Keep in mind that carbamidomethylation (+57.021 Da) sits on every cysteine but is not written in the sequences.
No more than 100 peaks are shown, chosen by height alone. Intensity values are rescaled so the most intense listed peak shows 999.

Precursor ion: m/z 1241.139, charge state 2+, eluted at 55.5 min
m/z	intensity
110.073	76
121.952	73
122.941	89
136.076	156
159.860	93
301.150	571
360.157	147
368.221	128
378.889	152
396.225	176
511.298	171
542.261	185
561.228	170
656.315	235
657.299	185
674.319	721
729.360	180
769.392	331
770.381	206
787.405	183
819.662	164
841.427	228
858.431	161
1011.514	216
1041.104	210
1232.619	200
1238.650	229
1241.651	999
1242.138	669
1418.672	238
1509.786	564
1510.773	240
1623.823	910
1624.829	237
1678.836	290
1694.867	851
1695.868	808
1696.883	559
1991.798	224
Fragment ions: 511.30 (y4) | 769.39 (y6) | 1011.51 (y8) | 1238.65 (y10) | 1509.79 (y13) | 1623.82 (y14) | 1694.87 (y15) | 301.15 (b3) | 561.23 (b5) | 674.32 (b6) | 787.41 (b7) | 858.43 (b8) | 656.32 (b6-H2O) | 657.30 (b6-NH3) | 770.38 (b7-NH3) | 841.43 (b8-NH3) | 1232.62 (precursor-NH3++) | 360.16 (VME internal) | 110.07 (H immonium) | 1624.83 (y14 isotope) | 1695.87 (y15 isotope) | 1696.88 (y15 2nd isotope)
Hits:
#1 NSVMELIANGTLNILEEENHIK 90%
PTMs: none
Elemental formula: C106H177N29O37S
Theoretical neutral mass: 2480.2581 Da
Intensity explained: 65%
Backbone bonds with an ion: 10 of 21
Protein: Exportin-5 (XPO5, Q9HAV4)
Location: 92-113
Protein's organism: Homo sapiens
Observed mass: 2480.263 Da
Order not shown by the fragments: N1-V3, M4-E5, G10-L12, N13-I14, L15-E16, N19-K22

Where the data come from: Taxonomy: Homo sapiens. The proteins had been digested by trypsin. MS2 fragmentation method: HCD.